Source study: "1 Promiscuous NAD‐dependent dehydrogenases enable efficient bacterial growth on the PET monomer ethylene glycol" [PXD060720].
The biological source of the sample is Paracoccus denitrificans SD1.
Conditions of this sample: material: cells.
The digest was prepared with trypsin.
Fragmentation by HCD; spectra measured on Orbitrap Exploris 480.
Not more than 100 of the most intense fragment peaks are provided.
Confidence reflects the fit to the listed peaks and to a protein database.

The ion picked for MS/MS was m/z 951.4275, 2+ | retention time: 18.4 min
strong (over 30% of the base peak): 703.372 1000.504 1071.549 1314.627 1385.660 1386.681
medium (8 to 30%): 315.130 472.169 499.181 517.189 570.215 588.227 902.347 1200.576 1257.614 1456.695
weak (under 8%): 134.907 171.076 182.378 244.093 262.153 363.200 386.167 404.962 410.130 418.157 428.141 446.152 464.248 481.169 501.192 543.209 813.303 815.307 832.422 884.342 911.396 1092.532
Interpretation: SDN(+0.98)GAAAGGEAPAEPAATTSR (probable)
Elemental formula: C75H120N24O34 | Error: +0.3 ppm | Intensity explained: 84% | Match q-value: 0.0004 | Neutral mass: 1900.840 Da | Stretches of unproven order: S1-A5, P12-A13, P15-A17, S20-R21
Fragment assignments: 244.09: int. N(+0.98)GA, 262.15: y2, 315.13: int. N(+0.98)GAA, 363.20: y3, 418.16: a5, 428.14: b5-H2O, 446.15: b5, 464.25: y4, 499.18: b6-H2O, 517.19: b6, 570.22: b7-H2O, 588.23: b7, 703.37: y7, 813.30: b10-H2O, 832.42: y8, 884.34: b11-H2O, 902.35: b11, 1000.50: y10, 1071.55: y11, 1200.58: y12, 1257.61: y13, 1314.63: y14, 1385.66: y15, 1456.70: y16